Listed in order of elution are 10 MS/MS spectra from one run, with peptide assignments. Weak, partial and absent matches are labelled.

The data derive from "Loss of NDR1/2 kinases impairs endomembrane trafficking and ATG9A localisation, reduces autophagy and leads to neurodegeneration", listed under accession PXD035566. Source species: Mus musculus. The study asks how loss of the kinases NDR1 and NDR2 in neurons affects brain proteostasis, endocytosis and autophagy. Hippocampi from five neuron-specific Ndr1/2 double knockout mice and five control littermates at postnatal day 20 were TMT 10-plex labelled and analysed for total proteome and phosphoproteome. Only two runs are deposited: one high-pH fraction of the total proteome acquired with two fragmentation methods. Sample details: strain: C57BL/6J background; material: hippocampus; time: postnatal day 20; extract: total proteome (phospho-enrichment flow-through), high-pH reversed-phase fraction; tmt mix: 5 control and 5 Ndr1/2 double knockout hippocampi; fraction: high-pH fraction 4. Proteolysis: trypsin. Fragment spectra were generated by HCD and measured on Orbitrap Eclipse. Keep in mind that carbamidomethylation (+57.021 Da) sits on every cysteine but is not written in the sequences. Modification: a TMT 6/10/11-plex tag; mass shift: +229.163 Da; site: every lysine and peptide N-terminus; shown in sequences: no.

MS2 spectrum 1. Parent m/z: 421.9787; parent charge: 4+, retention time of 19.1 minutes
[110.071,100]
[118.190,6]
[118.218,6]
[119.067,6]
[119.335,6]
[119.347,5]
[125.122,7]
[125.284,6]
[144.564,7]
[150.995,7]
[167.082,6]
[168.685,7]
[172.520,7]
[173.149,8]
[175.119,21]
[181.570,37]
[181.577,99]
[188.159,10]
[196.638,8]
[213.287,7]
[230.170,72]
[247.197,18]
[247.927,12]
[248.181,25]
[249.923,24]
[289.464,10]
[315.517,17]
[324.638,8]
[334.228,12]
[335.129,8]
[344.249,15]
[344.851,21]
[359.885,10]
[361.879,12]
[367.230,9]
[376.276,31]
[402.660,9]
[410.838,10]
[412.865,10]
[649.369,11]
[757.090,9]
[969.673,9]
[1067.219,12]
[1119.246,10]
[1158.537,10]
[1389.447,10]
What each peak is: nothing assigned
Best candidate: not identified
Precursor neutral mass: 1683.886 Da

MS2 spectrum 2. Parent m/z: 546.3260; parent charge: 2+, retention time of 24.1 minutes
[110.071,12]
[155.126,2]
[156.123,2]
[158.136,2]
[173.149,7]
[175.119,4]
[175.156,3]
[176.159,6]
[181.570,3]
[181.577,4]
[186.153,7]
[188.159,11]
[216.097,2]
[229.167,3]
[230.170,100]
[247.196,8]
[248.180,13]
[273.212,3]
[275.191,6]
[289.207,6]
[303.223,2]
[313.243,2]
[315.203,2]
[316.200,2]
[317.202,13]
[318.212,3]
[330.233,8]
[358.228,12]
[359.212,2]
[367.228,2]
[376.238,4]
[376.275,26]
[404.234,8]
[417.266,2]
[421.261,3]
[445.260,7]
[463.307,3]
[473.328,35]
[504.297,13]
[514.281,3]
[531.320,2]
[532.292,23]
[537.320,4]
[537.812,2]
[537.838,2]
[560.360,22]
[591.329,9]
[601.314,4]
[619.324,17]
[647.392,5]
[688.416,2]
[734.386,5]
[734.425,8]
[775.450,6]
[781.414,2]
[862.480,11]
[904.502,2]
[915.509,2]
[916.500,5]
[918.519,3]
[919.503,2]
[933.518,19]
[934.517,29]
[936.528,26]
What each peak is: nothing assigned
Best candidate: none found
Precursor neutral mass: 1090.637 Da

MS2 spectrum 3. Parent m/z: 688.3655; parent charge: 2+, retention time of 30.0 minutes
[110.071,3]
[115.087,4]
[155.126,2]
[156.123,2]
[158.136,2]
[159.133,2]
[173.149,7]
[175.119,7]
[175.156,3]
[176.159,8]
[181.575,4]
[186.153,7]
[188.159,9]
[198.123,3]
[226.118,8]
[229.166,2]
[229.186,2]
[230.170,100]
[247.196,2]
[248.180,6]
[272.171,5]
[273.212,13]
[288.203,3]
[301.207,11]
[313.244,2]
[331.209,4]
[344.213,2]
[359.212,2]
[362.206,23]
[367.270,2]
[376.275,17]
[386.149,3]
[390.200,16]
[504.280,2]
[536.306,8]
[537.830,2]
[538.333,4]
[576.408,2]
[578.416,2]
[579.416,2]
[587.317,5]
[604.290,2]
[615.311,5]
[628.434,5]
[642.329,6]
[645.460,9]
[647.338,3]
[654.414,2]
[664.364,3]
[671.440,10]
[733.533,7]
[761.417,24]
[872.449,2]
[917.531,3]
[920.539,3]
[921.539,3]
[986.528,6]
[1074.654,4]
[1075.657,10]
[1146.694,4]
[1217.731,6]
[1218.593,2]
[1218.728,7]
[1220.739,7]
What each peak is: 376.275: y1, 536.306: y2, 664.364: y3, 761.417: y4, 986.528: y6, 390.200: b1, 615.311: b3, 647.338: y3-NH3, 872.449: y5-NH3, 362.206: a1, 587.317: a3, 386.149: internal PQC, 230.170: cleaved tag
Best candidate: CPQPQCK, probability 80% or something unlisted, probability 20%
Precursor neutral mass: 1374.716 Da

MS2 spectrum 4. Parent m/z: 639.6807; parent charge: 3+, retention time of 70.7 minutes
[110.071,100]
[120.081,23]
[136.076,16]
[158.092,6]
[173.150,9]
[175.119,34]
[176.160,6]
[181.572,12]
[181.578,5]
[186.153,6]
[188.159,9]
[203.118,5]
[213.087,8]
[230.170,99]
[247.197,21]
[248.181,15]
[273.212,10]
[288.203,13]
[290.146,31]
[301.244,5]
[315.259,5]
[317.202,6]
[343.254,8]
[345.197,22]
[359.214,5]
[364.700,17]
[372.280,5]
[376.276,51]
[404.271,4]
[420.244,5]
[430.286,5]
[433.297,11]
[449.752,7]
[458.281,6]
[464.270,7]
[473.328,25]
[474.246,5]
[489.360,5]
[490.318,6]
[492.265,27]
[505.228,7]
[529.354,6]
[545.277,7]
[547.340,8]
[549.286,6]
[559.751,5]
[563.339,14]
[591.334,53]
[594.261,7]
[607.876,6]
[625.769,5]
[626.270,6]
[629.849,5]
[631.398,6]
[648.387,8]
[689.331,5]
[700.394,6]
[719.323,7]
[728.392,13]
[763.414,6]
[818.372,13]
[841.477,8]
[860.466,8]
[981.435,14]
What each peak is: nothing assigned
Best candidate: unidentified
Precursor neutral mass: 1916.020 Da

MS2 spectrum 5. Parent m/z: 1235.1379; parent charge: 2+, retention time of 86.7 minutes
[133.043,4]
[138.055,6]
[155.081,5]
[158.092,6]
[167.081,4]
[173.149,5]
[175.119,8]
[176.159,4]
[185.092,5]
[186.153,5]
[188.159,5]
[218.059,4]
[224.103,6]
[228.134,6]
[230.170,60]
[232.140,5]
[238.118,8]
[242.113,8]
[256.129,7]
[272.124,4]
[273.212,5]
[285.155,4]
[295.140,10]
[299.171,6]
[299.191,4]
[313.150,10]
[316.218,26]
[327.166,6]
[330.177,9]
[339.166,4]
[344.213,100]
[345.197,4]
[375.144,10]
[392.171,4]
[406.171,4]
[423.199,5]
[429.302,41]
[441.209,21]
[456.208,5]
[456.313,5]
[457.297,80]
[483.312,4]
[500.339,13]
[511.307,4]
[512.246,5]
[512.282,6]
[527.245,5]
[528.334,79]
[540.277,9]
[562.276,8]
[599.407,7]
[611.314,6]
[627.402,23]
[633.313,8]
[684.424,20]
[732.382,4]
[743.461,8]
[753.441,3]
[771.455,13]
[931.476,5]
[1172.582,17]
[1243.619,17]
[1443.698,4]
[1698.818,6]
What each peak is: nothing assigned
Best candidate: no confident match
Precursor neutral mass: 2468.261 Da

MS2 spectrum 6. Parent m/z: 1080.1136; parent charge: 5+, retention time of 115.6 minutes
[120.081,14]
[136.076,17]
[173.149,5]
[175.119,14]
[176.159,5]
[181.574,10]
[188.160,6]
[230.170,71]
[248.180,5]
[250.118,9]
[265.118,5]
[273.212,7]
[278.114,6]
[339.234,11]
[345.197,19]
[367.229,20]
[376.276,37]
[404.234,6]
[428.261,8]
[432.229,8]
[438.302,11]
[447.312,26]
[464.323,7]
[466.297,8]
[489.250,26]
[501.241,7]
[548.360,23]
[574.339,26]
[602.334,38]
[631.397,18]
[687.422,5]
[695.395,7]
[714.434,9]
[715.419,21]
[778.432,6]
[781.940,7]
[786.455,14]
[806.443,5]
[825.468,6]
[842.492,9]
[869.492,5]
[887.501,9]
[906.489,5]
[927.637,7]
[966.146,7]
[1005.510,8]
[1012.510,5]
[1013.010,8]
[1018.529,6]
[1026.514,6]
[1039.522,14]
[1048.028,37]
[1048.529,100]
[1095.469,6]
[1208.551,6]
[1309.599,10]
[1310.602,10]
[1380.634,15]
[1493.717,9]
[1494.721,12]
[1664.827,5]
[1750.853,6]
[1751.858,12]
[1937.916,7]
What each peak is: nothing assigned
Best candidate: no peptide assigned
Precursor neutral mass: 5395.532 Da

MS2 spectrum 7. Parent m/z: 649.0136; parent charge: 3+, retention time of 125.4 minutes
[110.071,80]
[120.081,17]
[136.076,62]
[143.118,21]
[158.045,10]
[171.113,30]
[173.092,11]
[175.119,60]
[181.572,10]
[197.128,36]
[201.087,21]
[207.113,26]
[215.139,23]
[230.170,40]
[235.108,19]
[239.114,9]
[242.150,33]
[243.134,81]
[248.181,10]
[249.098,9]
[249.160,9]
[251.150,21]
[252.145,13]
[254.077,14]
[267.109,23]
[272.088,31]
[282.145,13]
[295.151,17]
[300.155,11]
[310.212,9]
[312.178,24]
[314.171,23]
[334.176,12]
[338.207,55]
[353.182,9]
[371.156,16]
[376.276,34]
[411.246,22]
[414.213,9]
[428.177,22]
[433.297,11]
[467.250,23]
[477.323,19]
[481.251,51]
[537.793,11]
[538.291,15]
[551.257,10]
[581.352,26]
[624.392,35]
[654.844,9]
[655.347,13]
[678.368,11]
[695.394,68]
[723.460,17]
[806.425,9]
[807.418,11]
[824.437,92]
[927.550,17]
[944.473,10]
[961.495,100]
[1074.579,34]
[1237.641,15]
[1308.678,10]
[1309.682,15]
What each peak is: nothing assigned
Best candidate: no confident match
Precursor neutral mass: 1944.019 Da

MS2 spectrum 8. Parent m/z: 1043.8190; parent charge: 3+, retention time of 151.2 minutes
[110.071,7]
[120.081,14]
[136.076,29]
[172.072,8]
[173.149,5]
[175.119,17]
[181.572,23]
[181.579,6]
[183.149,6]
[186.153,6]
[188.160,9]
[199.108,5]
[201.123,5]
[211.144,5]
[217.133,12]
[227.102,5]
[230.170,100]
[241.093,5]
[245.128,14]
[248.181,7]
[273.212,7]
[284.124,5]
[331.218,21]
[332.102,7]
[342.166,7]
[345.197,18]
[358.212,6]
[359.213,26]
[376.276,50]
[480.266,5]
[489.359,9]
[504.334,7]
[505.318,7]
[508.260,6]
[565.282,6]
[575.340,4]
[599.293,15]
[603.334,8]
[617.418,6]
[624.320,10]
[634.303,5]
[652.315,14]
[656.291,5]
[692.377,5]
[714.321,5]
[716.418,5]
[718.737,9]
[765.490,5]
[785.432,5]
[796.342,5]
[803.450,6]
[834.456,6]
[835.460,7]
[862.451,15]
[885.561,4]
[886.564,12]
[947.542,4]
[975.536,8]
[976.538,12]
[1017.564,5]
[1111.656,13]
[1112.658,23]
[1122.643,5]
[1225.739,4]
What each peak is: 175.119: y1, 599.293: y4, 714.321: y5, 656.291: y9 2+, 359.213: b1, 603.334: b3, 716.418: b4, 803.450: b5, 785.432: b5-H2O, 331.218: a1, 575.340: a3, 358.212: internal PFL, 120.081: imm(F), 136.076: imm(Y), 230.170: cleaved tag
Best candidate: EPFLSVGGYVFDYDYYRDDFYNR, probability 90%
Mass error: -1.4 ppm; From protein: RNA-binding Raly-like protein (Ralyl, Q8BTF8); Position in protein: 116-138; Protein's organism: Mus musculus; Precursor neutral mass: 3128.435 Da

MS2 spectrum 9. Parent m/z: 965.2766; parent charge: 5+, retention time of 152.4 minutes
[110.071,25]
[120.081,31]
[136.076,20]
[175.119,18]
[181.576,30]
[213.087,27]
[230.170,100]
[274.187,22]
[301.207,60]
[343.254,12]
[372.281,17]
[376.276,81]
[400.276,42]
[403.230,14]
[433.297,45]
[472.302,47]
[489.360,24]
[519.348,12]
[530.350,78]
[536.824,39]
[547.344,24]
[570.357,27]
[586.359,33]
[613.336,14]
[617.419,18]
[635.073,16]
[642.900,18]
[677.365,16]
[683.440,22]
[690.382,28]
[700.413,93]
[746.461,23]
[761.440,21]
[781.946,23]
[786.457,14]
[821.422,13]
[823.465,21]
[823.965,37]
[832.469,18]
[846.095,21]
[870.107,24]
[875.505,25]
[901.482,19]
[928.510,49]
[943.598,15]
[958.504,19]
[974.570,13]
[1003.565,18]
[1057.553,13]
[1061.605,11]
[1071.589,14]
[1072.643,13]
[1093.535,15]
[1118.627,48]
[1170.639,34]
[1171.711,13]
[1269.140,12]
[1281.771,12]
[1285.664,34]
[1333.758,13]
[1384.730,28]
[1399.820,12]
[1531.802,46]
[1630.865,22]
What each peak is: 376.276: y1, 433.297: y2, 530.350: y3, 690.382: y4, 821.422: y5, 1093.535: y8, 677.365: b10 2+, 846.095: b20 3+, 110.071: imm(H), 120.081: imm(F), 136.076: imm(Y), 230.170: cleaved tag
Best candidate: ERPEISLPSDFEHTIHVGFDAVTGEFTPDLYGSQMCPGK, probability 60% or something unlisted, probability 40%
Precursor neutral mass: 4821.347 Da

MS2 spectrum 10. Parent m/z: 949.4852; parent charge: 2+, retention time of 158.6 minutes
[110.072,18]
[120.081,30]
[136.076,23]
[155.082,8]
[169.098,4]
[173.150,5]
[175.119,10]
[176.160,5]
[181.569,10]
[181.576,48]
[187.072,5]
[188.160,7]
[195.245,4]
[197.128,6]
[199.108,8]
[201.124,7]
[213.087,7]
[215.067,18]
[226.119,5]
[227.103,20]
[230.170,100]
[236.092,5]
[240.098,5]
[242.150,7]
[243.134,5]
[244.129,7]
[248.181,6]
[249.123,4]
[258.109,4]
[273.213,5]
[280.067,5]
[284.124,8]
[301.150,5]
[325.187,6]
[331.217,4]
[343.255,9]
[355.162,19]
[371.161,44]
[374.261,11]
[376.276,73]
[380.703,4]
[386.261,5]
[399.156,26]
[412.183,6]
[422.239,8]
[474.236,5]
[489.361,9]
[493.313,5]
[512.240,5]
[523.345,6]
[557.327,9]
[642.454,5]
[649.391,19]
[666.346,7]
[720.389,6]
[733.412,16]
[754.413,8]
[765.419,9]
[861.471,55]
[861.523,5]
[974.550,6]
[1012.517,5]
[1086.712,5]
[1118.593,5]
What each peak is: nothing assigned
Best candidate: unknown
Precursor neutral mass: 1896.956 Da